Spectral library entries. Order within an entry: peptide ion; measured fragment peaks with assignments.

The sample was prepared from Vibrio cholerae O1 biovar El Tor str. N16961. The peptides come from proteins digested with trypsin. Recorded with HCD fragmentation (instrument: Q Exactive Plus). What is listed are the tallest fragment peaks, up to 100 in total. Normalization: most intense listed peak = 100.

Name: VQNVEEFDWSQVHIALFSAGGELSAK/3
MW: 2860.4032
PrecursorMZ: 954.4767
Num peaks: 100
101.071 5 Imm-Q
102.055 4 Imm-E
117.102 35
120.080 15 Imm-F
129.102 13 y1-18
136.075 14
147.112 10 y1
159.091 30 Imm-W
175.119 18
186.123 20 internal NV-28
194.079 4
200.102 8
200.139 5 a2
201.122 12 y2-17
211.106 31 b2-17
214.118 13 internal NV
215.139 4
218.148 5 y2
226.081 8 internal GGE-18
228.133 99 b2
229.116 5 internal VE
229.551 9
243.108 15 internal QN
244.092 4 internal GGE
259.091 4 internal EE
288.202 4
297.154 5
305.181 16 y3
325.148 20 b3-17
327.202 4
342.175 71 b3
343.162 10 internal NVE
355.159 10
355.199 5
383.156 5
401.181 10
413.248 16 a4
418.262 18 y4
441.245 18 b4
452.218 5
454.264 3
551.279 4
638.291 3
656.299 12
661.350 17 y7
666.353 4
700.877 4 y14^2
723.378 35
732.382 13 y8
737.360 4
755.370 22
799.377 4
819.416 33 y9
831.374 4
838.403 14
854.435 12
858.451 9
872.505 3
895.422 83
900.398 5
928.441 10
940.434 4
948.437 10
950.986 10 y18^2
966.465 100 y10
983.479 4
1008.495 4 y19^2
1008.999 8 y19^2 iso1
1027.502 8
1053.512 4
1065.529 22 b18^2
1066.519 4
1079.570 20 y11
1082.031 4 y20^2
1082.541 11
1138.047 5 y21-17^2
1146.552 5 y21^2
1147.052 13
1150.605 51 y12
1154.557 4
1159.479 4
1166.567 32
1167.588 15
1202.573 4 y22-17^2
1211.093 25 y22^2
1212.071 17
1260.613 4 y23^2
1261.100 8
1261.626 9
1263.689 22 y13
1271.547 10
1279.647 10
1310.119 4
1317.632 10 y24^2
1318.158 16
1371.571 4
1373.635 4
1400.756 34 y14
1472.674 4
1499.777 8
Chance of being right: 0.99

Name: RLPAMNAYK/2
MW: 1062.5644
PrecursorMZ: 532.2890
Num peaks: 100
101.071 11
101.107 5 Imm-K
102.055 9
104.053 10 Imm-M
110.071 18
112.086 5 Imm-R-17
115.086 3
120.081 15
129.065 2
129.102 91 y1-18
129.111 3 a1
130.086 44 y1-17
134.992 5
136.075 100 Imm-Y
141.101 7
143.117 6
147.075 2
147.112 67 y1
155.080 5
156.102 8
158.091 5
159.077 2
159.091 14
169.096 5
170.059 9
171.112 2
173.128 5
175.118 37
183.112 9
183.148 7
185.163 5
186.086 6
186.123 11
187.106 5
187.144 5
199.106 3
201.122 71
204.133 3
207.112 14
215.137 7
217.079 4
229.117 10
234.144 8
235.106 2
240.097 4
240.133 4
246.089 5
270.190 5 b2
288.200 7
292.164 6 y2-18
294.178 2
310.175 32 y2
342.181 11 b6^2
343.159 9
347.168 8
353.180 4
370.173 18
377.702 7 b7^2
381.212 10 y3
387.198 5
394.196 3
399.205 3
402.711 6
438.282 22 b4
438.723 13
442.230 4
448.213 48
496.258 3
523.253 10
523.764 13
541.325 2 a5
547.305 2
561.279 2
563.239 52
569.321 31 b5
570.317 6
655.361 6
666.325 6
676.323 72
683.363 61 b6
726.406 59 a7
737.370 6 b7-17
754.399 96 b7
779.417 12
788.388 6
794.381 15 y7
804.418 16
807.433 4
859.422 3
872.427 5
876.425 3
889.468 45 a8
900.427 7 b8-17
907.460 3 y8
917.462 45 b8
933.486 9
935.464 7
963.470 5
1005.468 6
1023.482 6
Chance of being right: 0.99

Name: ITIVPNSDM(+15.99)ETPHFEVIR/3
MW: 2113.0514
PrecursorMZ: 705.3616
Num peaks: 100
101.071 23
102.055 10 Imm-E
104.053 12 Imm-M
110.071 26 Imm-H
120.081 75 Imm-F
129.102 99
130.086 21
136.075 72
142.122 10
147.112 49
157.133 17
159.091 16
159.112 38
169.096 10
169.132 11
171.113 9
173.127 11
175.118 36 y1
183.148 13
185.128 13
185.164 27
187.108 17
187.143 55 a2
197.128 44 b2-18
199.143 15
199.180 12
201.123 26
207.112 15
212.103 16
213.159 12
215.138 59 b2
216.097 9
217.080 14
218.149 28
229.117 10
235.107 12
244.163 16
245.130 10
251.101 12
274.116 15
279.096 23
283.140 11
301.186 14
310.211 100 b3-18
328.222 23 b3
357.174 10
363.201 14
387.269 11 y3
392.179 15
399.295 10
414.159 14 internal PNSD
443.232 16
488.233 46
516.311 13 y4
563.260 10
613.329 13
663.369 13
678.319 12
685.357 12
696.343 10
696.857 20
697.347 14
702.331 10
703.324 13
795.864 17 y13^2
803.858 10
812.392 22 y14-64^2
815.419 16
816.416 22
835.395 12
835.882 17 y14-17^2
837.378 11
844.389 76 y14^2
850.408 11
862.403 10
863.404 21
893.918 10 y15^2
894.422 15 y15^2 iso1
897.492 76 y7
899.485 10
936.477 10
946.454 11
947.457 27
966.411 19
998.554 19
999.525 11
1004.522 13
1017.473 12
1018.486 22
1078.493 10
1079.498 23
1118.574 25
1119.593 16
1127.566 10
1164.560 9
1192.578 16
1263.605 12
1274.604 11 y10
1281.650 16
1282.628 14
Chance of being right: 0.99